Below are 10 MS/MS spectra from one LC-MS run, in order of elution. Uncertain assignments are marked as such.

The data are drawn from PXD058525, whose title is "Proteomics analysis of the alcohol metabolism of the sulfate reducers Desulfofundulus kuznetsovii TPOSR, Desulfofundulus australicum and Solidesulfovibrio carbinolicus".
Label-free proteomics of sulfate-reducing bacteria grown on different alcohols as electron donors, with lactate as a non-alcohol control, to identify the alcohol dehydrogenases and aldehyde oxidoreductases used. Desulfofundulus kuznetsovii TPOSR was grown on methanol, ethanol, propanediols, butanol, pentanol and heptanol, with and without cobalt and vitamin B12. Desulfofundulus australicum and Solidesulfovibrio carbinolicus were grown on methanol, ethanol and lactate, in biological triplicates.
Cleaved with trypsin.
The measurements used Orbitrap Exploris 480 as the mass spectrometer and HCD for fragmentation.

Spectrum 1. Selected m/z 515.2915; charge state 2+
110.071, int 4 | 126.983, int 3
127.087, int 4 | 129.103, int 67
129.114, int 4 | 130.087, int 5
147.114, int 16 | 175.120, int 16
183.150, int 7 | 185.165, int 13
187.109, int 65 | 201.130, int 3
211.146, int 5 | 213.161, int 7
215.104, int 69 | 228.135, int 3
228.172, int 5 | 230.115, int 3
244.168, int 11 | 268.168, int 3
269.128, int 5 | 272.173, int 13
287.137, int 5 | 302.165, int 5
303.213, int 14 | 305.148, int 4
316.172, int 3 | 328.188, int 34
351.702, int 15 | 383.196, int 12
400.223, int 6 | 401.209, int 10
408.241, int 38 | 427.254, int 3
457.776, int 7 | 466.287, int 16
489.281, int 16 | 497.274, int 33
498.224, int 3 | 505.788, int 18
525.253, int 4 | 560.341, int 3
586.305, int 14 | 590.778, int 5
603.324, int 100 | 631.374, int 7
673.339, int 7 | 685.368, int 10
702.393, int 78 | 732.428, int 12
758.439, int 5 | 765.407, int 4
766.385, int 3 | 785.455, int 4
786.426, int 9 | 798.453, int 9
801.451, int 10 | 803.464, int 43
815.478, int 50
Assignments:
mz,ion
175.12,y1
303.21,y2
489.28,y4
603.32,y5
302.17,y5++
702.39,y6
351.70,y6++
815.48,y7
408.24,y7++
457.78,y8++
215.10,b2
328.19,b3
427.25,b4
685.37,y6-NH3
798.45,y7-NH3
187.11,a2
185.17,int(VL-CO)
213.16,int(VL)
129.11,imm(R)
Leading candidate: DVLVNGEKR (confidence 99%)

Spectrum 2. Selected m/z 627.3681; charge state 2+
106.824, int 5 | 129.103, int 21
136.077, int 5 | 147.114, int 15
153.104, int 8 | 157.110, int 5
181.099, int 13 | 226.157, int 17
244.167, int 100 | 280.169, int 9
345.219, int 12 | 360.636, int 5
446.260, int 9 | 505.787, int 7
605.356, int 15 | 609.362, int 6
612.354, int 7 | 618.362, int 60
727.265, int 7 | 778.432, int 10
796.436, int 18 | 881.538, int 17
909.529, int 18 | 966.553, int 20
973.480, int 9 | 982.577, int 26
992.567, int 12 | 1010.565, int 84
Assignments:
mz,ion
147.11,y1
244.17,y2
345.22,y3
612.35,b6
796.44,b8
909.53,b9
1010.57,b10
505.79,b10++
129.10,y1-H2O
226.16,y2-H2O
982.58,y10-H2O
778.43,b8-H2O
446.26,b9-H2O++
992.57,b10-H2O
618.36,precursor-H2O++
Leading candidate: RPLASSPSLTPK (confidence 90%)

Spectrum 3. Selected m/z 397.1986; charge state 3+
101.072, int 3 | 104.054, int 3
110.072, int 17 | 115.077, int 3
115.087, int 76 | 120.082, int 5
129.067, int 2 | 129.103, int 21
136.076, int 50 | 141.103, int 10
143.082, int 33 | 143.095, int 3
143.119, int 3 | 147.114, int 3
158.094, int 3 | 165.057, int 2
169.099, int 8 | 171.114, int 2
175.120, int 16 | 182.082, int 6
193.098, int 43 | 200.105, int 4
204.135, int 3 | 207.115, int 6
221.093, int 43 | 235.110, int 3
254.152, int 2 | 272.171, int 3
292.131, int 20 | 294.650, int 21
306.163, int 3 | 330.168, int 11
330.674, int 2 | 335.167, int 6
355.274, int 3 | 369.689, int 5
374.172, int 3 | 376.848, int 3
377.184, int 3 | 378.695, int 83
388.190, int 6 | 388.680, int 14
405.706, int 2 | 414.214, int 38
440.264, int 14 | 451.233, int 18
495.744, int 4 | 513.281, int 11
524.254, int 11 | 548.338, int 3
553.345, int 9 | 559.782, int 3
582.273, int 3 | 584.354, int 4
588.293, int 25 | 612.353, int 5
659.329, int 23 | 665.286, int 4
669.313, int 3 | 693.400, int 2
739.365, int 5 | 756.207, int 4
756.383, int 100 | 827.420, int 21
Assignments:
mz,ion
175.12,y1
451.23,y3
588.29,y4
294.65,y4++
659.33,y5
330.17,y5++
756.38,y6
378.70,y6++
827.42,y7
414.21,y7++
495.74,y8++
524.25,y9++
143.08,b2
200.11,b3
158.09,y1-NH3
369.69,y6-H2O++
115.09,a2
101.07,int(AG-CO)
129.07,int(AG)
141.10,int(AP-CO)
169.10,int(AP)
193.10,int(GY-CO)
207.12,int(YA-CO)
221.09,int(GY)
235.11,int(YA)
292.13,int(AGY)
582.27,int(PAHFE)
110.07,imm(H)
120.08,imm(F)
136.08,imm(Y)
Leading candidate: AAGYAPAHFER (confidence 99%)

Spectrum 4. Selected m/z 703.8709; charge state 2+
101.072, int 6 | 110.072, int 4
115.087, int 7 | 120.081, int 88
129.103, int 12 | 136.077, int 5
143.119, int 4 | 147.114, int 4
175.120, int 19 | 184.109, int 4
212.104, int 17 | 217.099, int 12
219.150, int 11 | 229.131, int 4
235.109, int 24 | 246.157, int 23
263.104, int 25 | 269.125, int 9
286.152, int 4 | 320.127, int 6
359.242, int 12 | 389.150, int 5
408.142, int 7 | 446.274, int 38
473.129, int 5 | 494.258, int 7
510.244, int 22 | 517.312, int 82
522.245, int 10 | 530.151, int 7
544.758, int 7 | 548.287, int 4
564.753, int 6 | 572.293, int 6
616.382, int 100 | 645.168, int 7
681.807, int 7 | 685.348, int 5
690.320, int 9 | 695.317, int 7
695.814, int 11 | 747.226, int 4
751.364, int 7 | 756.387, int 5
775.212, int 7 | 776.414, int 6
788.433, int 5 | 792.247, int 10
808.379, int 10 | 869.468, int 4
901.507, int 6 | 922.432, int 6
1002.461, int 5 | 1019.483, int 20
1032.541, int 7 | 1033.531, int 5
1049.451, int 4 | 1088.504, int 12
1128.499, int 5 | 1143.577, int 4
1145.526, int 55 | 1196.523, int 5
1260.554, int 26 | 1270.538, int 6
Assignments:
mz,ion
147.11,y1
548.29,y4
685.35,y5
756.39,y6
869.47,y7
1032.54,y8
129.10,y1-H2O
1143.58,y9-NH3
572.29,y9-NH3++
219.15,a2
101.07,imm(Q)
110.07,imm(H)
120.08,imm(F)
136.08,imm(Y)
Leading candidate: FVQYLAHSQWK (confidence 99%)

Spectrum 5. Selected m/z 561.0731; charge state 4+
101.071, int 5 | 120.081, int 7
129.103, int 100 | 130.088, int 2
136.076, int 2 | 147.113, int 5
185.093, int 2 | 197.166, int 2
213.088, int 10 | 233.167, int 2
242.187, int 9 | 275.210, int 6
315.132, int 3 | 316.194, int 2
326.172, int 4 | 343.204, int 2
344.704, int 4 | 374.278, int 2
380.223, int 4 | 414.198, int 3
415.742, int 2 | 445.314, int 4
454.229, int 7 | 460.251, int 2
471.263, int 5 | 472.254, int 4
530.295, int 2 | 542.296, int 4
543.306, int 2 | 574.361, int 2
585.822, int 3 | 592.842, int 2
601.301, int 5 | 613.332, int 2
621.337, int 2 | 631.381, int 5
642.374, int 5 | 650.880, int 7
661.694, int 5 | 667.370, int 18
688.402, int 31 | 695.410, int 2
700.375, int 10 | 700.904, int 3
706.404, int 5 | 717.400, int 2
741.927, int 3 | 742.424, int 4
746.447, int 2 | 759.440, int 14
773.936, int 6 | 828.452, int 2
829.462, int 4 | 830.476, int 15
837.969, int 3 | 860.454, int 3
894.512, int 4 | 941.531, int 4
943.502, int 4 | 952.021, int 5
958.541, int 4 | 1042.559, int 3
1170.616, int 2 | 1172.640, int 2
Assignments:
mz,ion
147.11,y1
275.21,y2
374.28,y3
445.31,y4
574.36,y5
631.38,y6
316.19,y6++
688.40,y7
344.70,y7++
759.44,y8
380.22,y8++
830.48,y9
415.74,y9++
958.54,y10
1172.64,y12
773.94,y15++
837.97,y16++
894.51,y17++
952.02,y18++
667.37,y19+++
242.19,b2
695.41,b6
592.84,b10++
642.37,b11++
706.40,b12++
741.93,b13++
129.10,y1-H2O
130.09,y1-NH3
829.46,y16-NH3++
943.50,y18-NH3++
185.09,int(PD-CO)
213.09,int(PD)
315.13,int(AGGE)
326.17,int(PDL)
414.20,int(DVQA)
454.23,int(PDLQ)
601.30,int(PDLQF)
101.07,imm(Q)
120.08,imm(F)
742.42,b13++ 13C
Leading candidate: IKPDLQFVKDVQAAGGEAVKK (confidence 99%)

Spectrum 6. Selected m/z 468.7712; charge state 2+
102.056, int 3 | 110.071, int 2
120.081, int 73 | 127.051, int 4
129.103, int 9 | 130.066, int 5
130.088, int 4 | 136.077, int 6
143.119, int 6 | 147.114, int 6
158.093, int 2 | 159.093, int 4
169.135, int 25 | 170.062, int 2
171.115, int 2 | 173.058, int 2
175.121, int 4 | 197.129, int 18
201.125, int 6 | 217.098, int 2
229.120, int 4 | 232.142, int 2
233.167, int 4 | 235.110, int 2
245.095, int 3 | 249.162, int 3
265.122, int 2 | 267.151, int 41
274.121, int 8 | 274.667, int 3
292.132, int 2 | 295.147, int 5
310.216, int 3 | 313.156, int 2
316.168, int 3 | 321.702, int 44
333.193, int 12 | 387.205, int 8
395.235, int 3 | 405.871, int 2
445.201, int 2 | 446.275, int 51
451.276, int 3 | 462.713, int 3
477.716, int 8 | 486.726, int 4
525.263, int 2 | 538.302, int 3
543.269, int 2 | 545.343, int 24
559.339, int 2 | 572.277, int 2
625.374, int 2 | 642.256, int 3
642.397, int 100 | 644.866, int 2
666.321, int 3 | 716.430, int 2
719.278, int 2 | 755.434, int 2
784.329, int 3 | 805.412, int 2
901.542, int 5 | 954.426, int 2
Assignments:
mz,ion
175.12,y1
232.14,y2
333.19,y3
446.28,y4
545.34,y5
642.40,y6
321.70,y6++
395.24,y7++
295.15,b2
158.09,y1-NH3
316.17,y3-NH3
625.37,y6-NH3
267.15,a2
169.14,int(PV-CO)
197.13,int(PV)
310.22,int(PVL)
120.08,imm(F)
Leading candidate: FFPVLTGR (confidence 99%)

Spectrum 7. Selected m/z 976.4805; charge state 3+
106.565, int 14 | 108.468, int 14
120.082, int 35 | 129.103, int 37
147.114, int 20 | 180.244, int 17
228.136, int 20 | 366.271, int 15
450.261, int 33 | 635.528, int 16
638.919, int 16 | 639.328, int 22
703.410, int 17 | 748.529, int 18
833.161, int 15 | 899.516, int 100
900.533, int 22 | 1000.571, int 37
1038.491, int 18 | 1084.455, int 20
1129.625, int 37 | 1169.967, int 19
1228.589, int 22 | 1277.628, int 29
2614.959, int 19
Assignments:
mz,ion
147.11,y1
703.41,y7
899.52,y9
450.26,y9++
1000.57,y10
1129.63,y11
129.10,y1-H2O
1228.59,y23-NH3++
228.14,int(IN)
120.08,imm(F)
Leading candidate: VINQYM[+15.9949]STMNGPADFLETPVSPITGTK (confidence 30%); or VINQYMSTM[+15.9949]NGPADFLETPVSPITGTK (confidence 25%); or none of these (confidence 45%)
The doubt is over which residue is modified.

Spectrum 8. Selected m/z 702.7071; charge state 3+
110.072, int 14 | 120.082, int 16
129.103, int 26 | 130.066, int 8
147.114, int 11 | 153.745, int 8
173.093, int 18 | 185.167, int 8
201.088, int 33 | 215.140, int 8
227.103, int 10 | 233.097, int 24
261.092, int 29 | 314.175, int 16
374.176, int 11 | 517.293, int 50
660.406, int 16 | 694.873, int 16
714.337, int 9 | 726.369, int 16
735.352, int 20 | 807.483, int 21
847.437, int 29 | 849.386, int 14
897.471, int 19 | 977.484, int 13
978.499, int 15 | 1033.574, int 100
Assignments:
mz,ion
735.35,y6
849.39,y7
977.48,y8
726.37,y12++
847.44,y14++
201.09,b2
314.18,b3
173.09,a2
120.08,imm(F)
Leading candidate: AELVEIVDFLKNPQDYGR (confidence 90%)

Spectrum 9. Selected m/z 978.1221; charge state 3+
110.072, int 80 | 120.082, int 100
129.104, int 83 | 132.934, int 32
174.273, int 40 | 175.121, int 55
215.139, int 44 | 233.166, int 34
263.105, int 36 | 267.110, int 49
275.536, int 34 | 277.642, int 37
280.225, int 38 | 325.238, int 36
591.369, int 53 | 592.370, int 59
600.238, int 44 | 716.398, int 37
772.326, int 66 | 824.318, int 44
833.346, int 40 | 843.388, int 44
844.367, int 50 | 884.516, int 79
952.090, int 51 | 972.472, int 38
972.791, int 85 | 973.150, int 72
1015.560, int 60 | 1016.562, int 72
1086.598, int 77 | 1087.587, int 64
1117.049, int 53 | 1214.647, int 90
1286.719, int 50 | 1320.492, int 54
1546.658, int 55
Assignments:
mz,ion
175.12,y1
591.37,y5
884.52,y8
1015.56,y9
1086.60,y10
1214.65,y11
267.11,b2
600.24,b5
772.33,b7
824.32,b15++
110.07,imm(H)
120.08,imm(F)
1016.56,y9 13C
Leading candidate: HEEGFTAAMDDDLNTAQAMGHVFGLVR (confidence 90%)

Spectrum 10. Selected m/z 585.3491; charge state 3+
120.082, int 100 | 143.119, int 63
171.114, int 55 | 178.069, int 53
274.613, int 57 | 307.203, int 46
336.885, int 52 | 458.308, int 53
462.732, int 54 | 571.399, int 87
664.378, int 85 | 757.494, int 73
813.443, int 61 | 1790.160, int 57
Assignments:
mz,ion
458.31,y4
571.40,y5
757.49,y7
171.11,b2
143.12,a2
Leading candidate: GLERDELLASVIGLLR (confidence 90%)